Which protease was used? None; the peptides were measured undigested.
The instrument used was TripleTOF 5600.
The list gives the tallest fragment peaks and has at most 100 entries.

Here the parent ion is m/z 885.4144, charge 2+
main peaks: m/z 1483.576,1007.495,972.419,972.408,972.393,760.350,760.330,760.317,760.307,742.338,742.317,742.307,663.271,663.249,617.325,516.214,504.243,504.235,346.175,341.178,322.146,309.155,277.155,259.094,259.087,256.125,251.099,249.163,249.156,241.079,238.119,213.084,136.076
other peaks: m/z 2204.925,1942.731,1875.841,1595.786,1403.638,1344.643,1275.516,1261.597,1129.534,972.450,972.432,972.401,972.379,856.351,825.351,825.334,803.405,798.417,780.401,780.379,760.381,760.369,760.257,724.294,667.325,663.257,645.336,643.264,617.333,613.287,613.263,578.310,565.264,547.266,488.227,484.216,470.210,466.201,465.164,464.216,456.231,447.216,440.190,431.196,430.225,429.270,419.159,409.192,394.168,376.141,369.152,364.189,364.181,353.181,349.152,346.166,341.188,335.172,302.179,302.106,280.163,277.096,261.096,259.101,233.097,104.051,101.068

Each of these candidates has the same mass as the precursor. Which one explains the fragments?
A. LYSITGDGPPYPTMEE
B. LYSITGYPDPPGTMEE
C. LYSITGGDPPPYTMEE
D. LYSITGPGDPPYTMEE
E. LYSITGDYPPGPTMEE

Final answer: B, LYSITGYPDPPGTMEE.

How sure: firm, 99%
What each peak is: Imm-M at 104.051, Imm-Y at 136.076, int PGT-H2O at 238.119, a2 at 249.163, int PGT at 256.125, y2-H2O at 259.094, y2 at 277.096, b2 at 277.155, int TGY at 322.146, b3-H2O at 346.175, int PPGT at 353.181, b3 at 364.189, int GTME at 419.159, int PDPPG at 464.216, int PPGTM at 484.216, int PGTME at 516.214, int PDPPGT at 565.264, b5 at 578.310, int PPGTME at 613.263, b6-H2O at 617.333, y6 at 663.271, y7-H2O at 742.307, y7 at 760.317, b7-H2O at 780.401, b7 at 798.417, y9 at 972.401, b12 at 1261.597, y12-H2O at 1275.516, b13-H2O at 1344.643